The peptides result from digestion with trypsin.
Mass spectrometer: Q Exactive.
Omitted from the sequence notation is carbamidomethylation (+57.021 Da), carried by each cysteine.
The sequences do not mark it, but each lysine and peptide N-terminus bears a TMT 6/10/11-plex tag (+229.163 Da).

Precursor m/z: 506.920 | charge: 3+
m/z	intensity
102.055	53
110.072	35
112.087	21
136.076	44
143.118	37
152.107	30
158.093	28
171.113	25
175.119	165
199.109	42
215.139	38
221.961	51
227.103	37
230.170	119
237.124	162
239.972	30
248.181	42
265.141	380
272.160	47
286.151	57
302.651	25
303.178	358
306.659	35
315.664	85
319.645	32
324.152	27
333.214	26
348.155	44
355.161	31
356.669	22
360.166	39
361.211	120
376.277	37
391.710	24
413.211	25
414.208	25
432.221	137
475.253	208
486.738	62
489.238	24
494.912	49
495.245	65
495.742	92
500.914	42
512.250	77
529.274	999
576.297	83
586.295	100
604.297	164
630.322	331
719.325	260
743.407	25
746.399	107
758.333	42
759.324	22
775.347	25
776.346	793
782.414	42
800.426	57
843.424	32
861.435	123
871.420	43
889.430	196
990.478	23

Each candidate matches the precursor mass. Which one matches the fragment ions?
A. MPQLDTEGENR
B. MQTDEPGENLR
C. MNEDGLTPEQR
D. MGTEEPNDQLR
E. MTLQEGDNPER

Selected: C, MNEDGLTPEQR.

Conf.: 99%
Fragment matches:
- 102.055: imm. E
- 112.087: imm. R-NH3
- 143.118: int(GL-CO)
- 158.093: y1-NH3
- 171.113: int(GL)
- 175.119: y1
- 199.109: int(TP)
- 215.139: int(LT)
- 227.103: int(PE)
- 230.170: whole tag
- 265.141: y4 2+
- 272.160: int(GLT)
- 286.151: y2-NH3
- 303.178: y2
- 306.659: y5-H2O 2+
- 315.664: y5 2+
- 333.214: a1
- 355.161: int(PEQ)
- 361.211: b1
- 391.710: y7-H2O 2+
- 414.208: y3-H2O
- 432.221: y3
- 475.253: b2
- 500.914: precursor-H2O 3+
- 512.250: y4-NH3
- 529.274: y4
- 576.297: a3
- 604.297: b3
- 630.322: y5
- 719.325: b4
- 743.407: y6
- 758.333: b5-H2O
- 759.324: b5-NH3
- 776.346: b5
- 782.414: y7-H2O
- 800.426: y7
- 861.435: a6
- 871.420: b6-H2O
- 889.430: b6
- 990.478: b7